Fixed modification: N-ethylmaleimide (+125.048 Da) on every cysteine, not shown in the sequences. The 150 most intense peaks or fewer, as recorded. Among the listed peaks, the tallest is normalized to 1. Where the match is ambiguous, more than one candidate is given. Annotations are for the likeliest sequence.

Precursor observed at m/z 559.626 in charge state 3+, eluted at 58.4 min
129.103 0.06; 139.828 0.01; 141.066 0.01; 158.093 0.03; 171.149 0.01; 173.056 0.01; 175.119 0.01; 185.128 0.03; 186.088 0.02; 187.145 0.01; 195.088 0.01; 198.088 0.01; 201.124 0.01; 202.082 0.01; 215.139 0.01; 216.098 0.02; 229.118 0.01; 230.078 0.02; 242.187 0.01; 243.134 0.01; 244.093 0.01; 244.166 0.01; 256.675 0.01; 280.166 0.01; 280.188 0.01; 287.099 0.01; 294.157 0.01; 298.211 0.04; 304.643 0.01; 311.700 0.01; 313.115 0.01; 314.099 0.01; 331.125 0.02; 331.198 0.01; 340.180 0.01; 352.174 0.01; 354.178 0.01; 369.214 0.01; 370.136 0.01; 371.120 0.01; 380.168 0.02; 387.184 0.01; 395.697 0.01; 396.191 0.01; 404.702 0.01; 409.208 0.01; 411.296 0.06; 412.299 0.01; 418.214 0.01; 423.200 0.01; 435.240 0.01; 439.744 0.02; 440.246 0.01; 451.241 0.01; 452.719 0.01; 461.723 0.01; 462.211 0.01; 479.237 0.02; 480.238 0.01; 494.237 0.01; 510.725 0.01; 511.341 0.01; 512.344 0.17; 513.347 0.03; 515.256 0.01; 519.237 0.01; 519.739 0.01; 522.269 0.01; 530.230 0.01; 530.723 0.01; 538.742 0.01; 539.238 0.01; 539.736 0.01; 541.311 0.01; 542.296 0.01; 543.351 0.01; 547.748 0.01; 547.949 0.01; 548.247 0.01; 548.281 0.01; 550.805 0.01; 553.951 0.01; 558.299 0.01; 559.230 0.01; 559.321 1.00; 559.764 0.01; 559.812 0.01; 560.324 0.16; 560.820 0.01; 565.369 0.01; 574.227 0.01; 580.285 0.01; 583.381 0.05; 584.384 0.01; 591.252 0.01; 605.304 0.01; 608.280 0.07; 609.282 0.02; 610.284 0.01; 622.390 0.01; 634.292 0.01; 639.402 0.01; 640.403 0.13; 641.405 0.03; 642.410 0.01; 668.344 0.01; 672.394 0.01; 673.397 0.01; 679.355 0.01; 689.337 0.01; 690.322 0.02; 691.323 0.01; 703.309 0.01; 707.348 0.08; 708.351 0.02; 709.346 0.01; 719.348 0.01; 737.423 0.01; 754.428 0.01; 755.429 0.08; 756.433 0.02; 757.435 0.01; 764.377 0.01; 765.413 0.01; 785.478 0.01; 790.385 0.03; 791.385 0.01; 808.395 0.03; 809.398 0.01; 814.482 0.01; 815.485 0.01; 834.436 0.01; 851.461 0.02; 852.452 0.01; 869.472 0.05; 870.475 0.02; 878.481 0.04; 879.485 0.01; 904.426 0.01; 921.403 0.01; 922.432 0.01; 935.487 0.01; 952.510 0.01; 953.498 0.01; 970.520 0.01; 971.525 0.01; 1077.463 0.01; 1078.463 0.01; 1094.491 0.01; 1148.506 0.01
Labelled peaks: 185.128 (y1), 298.211 (y2), 411.296 (y3), 512.344 (y4), 256.675 (y4 2+), 583.381 (y5), 640.403 (y6), 755.429 (y7), 869.472 (y8), 435.240 (y8 2+), 970.520 (y9), 186.088 (b2), 380.168 (b4), 479.237 (b5), 608.280 (b6), 304.643 (b6 2+), 707.348 (b7), 354.178 (b7 2+), 808.395 (b8), 404.702 (b8 2+), 922.432 (b9), 461.723 (b9 2+), 519.237 (b10 2+), 1094.491 (b11), 547.748 (b11 2+), 565.369 (y5-H2O), 622.390 (y6-H2O), 311.700 (y6-H2O 2+), 737.423 (y7-H2O), 369.214 (y7-H2O 2+), 851.461 (y8-H2O), 852.452 (y8-NH3), 952.510 (y9-H2O), 953.498 (y9-NH3), 462.211 (b5-NH3), 591.252 (b6-NH3), 689.337 (b7-H2O), 790.385 (b8-H2O), 395.697 (b8-H2O 2+), 396.191 (b8-NH3 2+), 904.426 (b9-H2O), 452.719 (b9-H2O 2+), 510.725 (b10-NH3 2+), 1077.463 (b11-NH3), 538.742 (b11-H2O 2+), 539.238 (b11-NH3 2+), 1148.506 (b12-NH3), 158.093 (a2), 352.174 (a4), 451.241 (a5), 580.285 (a6), 679.355 (a7), 553.951 (precursor-NH3 3+), 173.056 (DG internal), 187.145 (TI-CO internal), 195.088 (GH internal), 198.088 (TN-H2O internal), 201.124 (VT internal), 202.082 (ND-CO internal), 215.139 (TI internal), 216.098 (TN internal), 229.118 (VE internal), 230.078 (ND internal), 244.093 (DGA internal), 287.099 (NDG internal), 294.157 (GHV internal), 313.115 (TND-H2O internal), 331.125 (TND internal), 423.200 (GHVE internal), 412.299 (y3 isotope), 480.238 (b5 isotope), 513.347 (y4 isotope), 519.739 (b10 2+ isotope), 539.736 (b11-NH3 2+ isotope), 548.247 (b11 2+ isotope), 584.384 (y5 isotope), 609.282 (b6 isotope), 610.284 (b6 2nd isotope), 641.405 (y6 isotope), 642.410 (y6 2nd isotope), 708.351 (b7 isotope), 756.433 (y7 isotope), 757.435 (y7 2nd isotope), 791.385 (b8-H2O isotope), 809.398 (b8 isotope), 870.475 (y8 isotope), 971.525 (y9 isotope), 1078.463 (b11-NH3 isotope)
Candidates:
#1 NAGHVEVTNDGATILR[+10.0083] - 99%
Molecular formula: C63[13C]6H115N19[15N]4O25
Calculated monoisotopic mass: 1675.8517 Da
Explained intensity: 48%
Bond coverage: 13 of 15
From protein: T-complex protein 1 subunit beta (CCT2, Q9W392)
Position in protein: 57-72
Protein's organism: Drosophila melanogaster
Observed mass: 1675.856 Da

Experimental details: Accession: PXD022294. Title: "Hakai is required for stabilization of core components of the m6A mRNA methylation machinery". Organism of origin: Drosophila melanogaster. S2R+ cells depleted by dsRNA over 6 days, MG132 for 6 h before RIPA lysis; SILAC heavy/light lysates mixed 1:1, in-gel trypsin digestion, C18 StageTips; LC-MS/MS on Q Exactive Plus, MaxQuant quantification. Digestion was done with trypsin. Mass spectrometer: Q Exactive Plus. Fragmentation method: HCD.